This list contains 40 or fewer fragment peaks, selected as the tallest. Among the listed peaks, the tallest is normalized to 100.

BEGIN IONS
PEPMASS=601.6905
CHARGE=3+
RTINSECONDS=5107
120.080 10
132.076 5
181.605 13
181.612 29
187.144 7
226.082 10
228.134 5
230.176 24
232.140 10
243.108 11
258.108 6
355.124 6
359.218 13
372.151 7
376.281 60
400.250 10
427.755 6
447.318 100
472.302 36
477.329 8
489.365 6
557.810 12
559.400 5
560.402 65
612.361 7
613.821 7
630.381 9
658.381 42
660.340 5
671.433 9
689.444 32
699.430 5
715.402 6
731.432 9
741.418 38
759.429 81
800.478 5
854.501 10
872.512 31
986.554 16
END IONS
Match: (+229.16)-ELWTLNQELAK(+229.16)
Probability correct: 0.99
Mods: a TMT 6/10/11-plex tag on the N-terminus and a TMT 6/10/11-plex tag on K11
Precursor error: +8.5 ppm
Intensity explained: 73%
Bonds covered: 10 of 10
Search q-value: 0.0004
Protein's organism: Escherichia coli
Specificity: one end was not made by the enzyme
Residues whose order the peaks leave open: none
What each peak is: {"b_1": 359.218, "y_1": 376.281, "y_5-H2O++": 400.250, "y_2": 447.318, "b_2": 472.302, "y_3": 560.402, "a_3": 630.381, "b_3": 658.381, "y_4-H2O": 671.433, "y_4": 689.444, "a_4": 731.432, "b_4-H2O": 741.418, "b_4": 759.429, "y_5-NH3": 800.478, "b_5-H2O": 854.501, "b_5": 872.512, "b_6": 986.554}

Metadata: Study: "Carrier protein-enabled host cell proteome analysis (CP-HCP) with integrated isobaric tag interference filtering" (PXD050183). In terms of species, the sample is from Escherichia coli. Experimental condition: strain: DH5-alpha; material: cell lysate digest; medium: LB broth. The digest was prepared with trypsin. The measurements used Orbitrap Fusion as the mass spectrometer and HCD for fragmentation.